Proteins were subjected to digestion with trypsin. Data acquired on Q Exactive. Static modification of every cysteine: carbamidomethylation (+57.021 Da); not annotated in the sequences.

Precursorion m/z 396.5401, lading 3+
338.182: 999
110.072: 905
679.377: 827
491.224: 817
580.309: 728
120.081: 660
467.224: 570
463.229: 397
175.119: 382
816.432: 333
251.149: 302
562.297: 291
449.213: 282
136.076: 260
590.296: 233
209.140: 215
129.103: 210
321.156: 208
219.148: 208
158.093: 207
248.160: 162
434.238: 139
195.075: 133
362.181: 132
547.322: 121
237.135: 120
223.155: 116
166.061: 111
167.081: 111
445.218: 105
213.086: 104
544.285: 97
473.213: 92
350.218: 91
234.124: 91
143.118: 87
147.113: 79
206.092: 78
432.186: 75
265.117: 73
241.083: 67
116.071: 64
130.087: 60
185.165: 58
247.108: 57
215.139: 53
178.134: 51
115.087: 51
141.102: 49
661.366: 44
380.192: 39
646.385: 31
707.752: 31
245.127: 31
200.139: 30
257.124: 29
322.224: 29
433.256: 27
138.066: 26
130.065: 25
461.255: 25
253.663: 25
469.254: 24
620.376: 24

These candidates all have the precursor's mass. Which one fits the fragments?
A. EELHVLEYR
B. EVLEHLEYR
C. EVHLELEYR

Candidate A: EELHVLEYR. b and y ion matches: 6 for A, 4 for B and 4 for C.

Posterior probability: 99%
Assignments: immonium H at 110.07; immonium Y at 136.08; y(1)-NH3 at 158.09; y(1) at 175.12; HV-CO internal at 209.14; LH-CO internal at 223.16; HV internal at 237.14; b(2)-H2O at 241.08; LH internal at 251.15; y(2)-NH3 at 321.16; y(2) at 338.18; LHV internal at 350.22; ELH-H2O internal at 362.18; ELH internal at 380.19; y(3)-H2O at 449.21; y(3) at 467.22; b(4)-H2O at 491.22; y(4)-H2O at 562.30; y(4) at 580.31; b(5)-H2O at 590.30; y(5)-H2O at 661.37; y(5) at 679.38; y(6) at 816.43